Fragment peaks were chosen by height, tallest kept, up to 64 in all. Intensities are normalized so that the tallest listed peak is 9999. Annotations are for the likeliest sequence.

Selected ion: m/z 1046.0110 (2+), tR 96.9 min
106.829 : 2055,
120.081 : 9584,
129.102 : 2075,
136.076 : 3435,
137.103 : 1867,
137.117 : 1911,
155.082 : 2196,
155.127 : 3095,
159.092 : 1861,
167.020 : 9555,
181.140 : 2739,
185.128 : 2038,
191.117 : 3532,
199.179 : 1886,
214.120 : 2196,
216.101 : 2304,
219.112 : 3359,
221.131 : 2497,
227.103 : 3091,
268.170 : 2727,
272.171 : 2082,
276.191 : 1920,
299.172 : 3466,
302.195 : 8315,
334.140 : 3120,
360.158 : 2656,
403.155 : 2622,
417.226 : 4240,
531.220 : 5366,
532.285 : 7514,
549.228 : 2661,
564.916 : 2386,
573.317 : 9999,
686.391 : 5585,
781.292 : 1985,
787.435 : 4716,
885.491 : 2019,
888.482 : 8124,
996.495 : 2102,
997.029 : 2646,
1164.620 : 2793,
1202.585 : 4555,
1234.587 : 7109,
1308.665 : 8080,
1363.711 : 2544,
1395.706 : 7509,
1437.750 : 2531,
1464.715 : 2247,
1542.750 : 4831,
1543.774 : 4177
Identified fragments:
155.127 y1+
302.195 y2+
417.226 y3+
573.317 y5+
686.391 y6+
787.435 y7+
888.482 y8+
1164.620 y10+
1395.706 y13+
219.112 b2+
334.140 b3+
549.228 b5+
137.117 y1-H2O+
531.220 b5-H2O+
191.117 a2+
120.081 immonium F
136.076 immonium Y
Putative peptide: FADNTFSGSYITTIGVDFK(+8)
ID confidence: confident
Theoretical neutral mass: 2090.0088 Da | Precursor mass error: -0.6 ppm | Bond coverage: 12 of 18 | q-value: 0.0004 | Source protein: Ras-related protein Rab-35 (RAB35, Q15286) | Location: 28-46 | Neutral mass: 2090.007 Da | Order taken from the database: F1-A2, N4-T5, S7-S9, Y10-I11, G15-V16

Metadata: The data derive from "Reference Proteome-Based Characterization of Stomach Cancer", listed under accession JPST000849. Sample origin: Homo sapiens. Sample details: strain: SNU-1; material: cells; health: stomach cancer; fraction: fraction 7. The digest was prepared with trypsin. The measurements used Q Exactive as the mass spectrometer and HCD for fragmentation.